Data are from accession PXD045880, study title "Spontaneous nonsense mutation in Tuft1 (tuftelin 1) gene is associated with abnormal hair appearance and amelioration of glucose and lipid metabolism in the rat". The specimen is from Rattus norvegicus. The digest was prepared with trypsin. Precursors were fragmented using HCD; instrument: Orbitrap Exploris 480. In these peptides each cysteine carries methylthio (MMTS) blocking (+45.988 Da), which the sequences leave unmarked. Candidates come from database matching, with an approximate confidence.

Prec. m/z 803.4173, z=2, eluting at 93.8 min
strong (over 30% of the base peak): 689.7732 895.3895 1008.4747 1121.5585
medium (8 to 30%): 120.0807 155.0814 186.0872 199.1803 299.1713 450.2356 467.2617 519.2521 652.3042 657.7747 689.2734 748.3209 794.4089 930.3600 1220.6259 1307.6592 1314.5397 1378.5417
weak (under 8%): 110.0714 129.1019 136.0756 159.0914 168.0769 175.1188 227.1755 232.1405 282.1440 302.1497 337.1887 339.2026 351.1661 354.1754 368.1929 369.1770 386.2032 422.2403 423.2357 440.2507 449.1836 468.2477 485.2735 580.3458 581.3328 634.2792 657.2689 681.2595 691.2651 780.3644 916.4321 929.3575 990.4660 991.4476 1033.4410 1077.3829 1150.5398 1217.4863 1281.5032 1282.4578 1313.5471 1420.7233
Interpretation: QGLSVLLFNDGTEGR
Certainty: firm
Other candidates: nothing close
Molecular formula: C69H112N20O24
Explained intensity: 54%
Cleavages seen: 11 of 14
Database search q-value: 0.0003
Protein: Phosphoacetylglucosamine mutase (Pgm3, A6I1U8)
Residues: 230-244
Protein's organism: Rattus norvegicus
Residues the ladder does not order: Q1-G2, G11-E13
Assigned peaks:
175.1188,y1
232.1405,y2
519.2521,y5
634.2792,y6
748.3209,y7
895.3895,y8
1008.4747,y9
1121.5585,y10
1220.6259,y11
1307.6592,y12
186.0872,b2
299.1713,b3
386.2032,b4
485.2735,b5
990.4660,y9-H2O
991.4476,y9-NH3
168.0769,b2-H2O
282.1440,b3-NH3
368.1929,b4-H2O
369.1770,b4-NH3
467.2617,b5-H2O
468.2477,b5-NH3
580.3458,b6-H2O
581.3328,b6-NH3
794.4089,parent-H2O++
199.1803,internal LL-CO
227.1755,internal LL
120.0807,imm(F)